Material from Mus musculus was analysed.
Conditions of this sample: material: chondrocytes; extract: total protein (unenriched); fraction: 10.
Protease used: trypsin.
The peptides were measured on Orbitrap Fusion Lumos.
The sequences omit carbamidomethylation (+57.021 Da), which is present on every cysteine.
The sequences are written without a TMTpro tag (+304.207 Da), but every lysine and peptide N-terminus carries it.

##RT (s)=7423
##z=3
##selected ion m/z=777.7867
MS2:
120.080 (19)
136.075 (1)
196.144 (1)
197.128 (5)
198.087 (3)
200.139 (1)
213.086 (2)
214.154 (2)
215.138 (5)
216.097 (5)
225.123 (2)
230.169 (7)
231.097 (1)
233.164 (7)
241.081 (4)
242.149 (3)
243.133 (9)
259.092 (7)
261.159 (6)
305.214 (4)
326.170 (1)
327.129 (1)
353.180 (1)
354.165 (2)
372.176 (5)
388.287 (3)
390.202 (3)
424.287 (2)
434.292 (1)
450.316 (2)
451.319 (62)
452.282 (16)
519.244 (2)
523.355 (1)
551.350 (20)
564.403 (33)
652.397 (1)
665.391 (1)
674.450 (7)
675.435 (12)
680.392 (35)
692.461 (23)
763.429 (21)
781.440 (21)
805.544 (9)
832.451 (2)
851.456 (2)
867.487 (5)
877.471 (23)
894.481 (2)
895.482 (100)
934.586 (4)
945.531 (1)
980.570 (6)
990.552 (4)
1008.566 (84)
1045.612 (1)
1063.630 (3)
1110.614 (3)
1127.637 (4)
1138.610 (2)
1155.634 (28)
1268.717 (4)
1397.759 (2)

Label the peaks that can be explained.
{"120.080": "imm F", "198.087": "internal TN-H2O", "213.086": "internal ET-H2O", "214.154": "internal IQ-CO", "215.138": "internal LE-CO", "216.097": "internal TN", "225.123": "internal LE-H2O", "231.097": "internal ET", "233.164": "internal LF-CO", "241.081": "internal EE-H2O", "242.149": "internal IQ", "243.133": "internal LE", "259.092": "internal EE", "261.159": "internal LF", "305.214": "intact tag", "354.165": "internal LEE-H2O", "372.176": "internal LEE", "390.202": "internal FLE", "424.287": "a1", "434.292": "y1-NH3", "451.319": "y1", "452.282": "b1", "519.244": "internal FLEE", "523.355": "a2", "551.350": "b2", "564.403": "y2", "652.397": "a3", "674.450": "y3-H2O", "675.435": "y3-NH3", "680.392": "b3", "692.461": "y3", "763.429": "b4-H2O", "781.440": "b4", "805.544": "y4", "867.487": "a5", "877.471": "b5-H2O", "895.482": "b5", "934.586": "y5", "980.570": "a6", "990.552": "b6-H2O", "1008.566": "b6", "1045.612": "y6-H2O", "1063.630": "y6", "1127.637": "a7", "1138.610": "b7-NH3", "1155.634": "b7", "1268.717": "b8", "1397.759": "b9"}

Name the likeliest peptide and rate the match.
FVETNLFLEEIQIK (99%)

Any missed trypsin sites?
There are none.

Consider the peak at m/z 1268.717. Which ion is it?
m/z: 1268.717 | Ion: b8 | Description: the first 8 residues (FVETNLFL), charge 1+

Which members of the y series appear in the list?
y1, y2, y3, y4, y5 and y6.

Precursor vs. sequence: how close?
Against the calculated m/z of 777.7867, the error is 0.0 ppm.